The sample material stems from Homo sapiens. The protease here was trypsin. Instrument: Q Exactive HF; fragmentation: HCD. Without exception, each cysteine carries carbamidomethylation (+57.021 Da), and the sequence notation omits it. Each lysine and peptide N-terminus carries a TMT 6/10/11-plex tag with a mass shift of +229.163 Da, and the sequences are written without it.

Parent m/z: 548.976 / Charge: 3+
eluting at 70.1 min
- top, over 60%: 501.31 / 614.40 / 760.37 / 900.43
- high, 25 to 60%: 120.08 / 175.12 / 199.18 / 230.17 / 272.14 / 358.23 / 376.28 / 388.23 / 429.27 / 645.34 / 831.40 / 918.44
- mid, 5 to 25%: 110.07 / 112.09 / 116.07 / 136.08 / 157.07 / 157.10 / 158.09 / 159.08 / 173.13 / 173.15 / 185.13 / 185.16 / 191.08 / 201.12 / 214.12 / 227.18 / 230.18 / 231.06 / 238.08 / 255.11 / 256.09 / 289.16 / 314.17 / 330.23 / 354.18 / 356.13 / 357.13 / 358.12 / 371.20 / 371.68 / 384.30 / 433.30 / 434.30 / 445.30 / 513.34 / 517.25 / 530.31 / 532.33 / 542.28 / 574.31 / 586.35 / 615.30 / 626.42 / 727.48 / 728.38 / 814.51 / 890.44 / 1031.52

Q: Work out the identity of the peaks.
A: y1+ 175.12, y2+ 289.16, y3+ 388.23, y4+ 501.31, y5+ 614.40, y6+ 727.48, y7+ 814.51, b1+ 358.23, b2+ 429.27, b3+ 530.31, b4+ 645.34, b5+ 760.37, b6+ 831.40, b7+ 918.44, b8+ 1031.52, y1-NH3+ 158.09, y2-NH3+ 272.14, y3-NH3+ 371.20, b7-H2O+ 900.43, a1+ 330.23, a7+ 890.44, int(AS) 159.08, int(SL-CO) 173.13, int(LL-CO) 199.18, int(SL) 201.12, int(VN) 214.12, int(LL) 227.18, int(DD) 231.06, imm. R-NH3 112.09, tag ion 230.17

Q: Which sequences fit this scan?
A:
  QATDDASLLIVNR [0.99]

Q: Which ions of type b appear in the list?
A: b1, b2, b3, b4, b5, b6, b7 and b8.